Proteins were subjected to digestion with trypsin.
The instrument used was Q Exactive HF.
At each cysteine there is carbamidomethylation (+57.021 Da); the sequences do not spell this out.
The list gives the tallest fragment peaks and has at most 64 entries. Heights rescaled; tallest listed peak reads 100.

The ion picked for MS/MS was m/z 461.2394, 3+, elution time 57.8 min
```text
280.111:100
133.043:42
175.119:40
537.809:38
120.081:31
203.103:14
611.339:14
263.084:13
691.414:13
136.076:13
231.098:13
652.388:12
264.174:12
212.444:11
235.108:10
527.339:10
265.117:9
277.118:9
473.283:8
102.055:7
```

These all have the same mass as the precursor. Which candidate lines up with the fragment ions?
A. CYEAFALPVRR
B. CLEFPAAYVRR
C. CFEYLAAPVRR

C; CFEYLAAPVRR. Matching b and y ions: 4 for A, 2 for B and 6 for C.

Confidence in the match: 0.99
Annotation: 102.055 immonium E, 120.081 immonium F, 133.043 a1, 136.076 immonium Y, 175.119 y1, 264.174 y4++, 277.118 int. FE, 280.111 a2, 473.283 y8++, 527.339 y4, 537.809 y9++, 611.339 y10++, 652.388 y6-NH3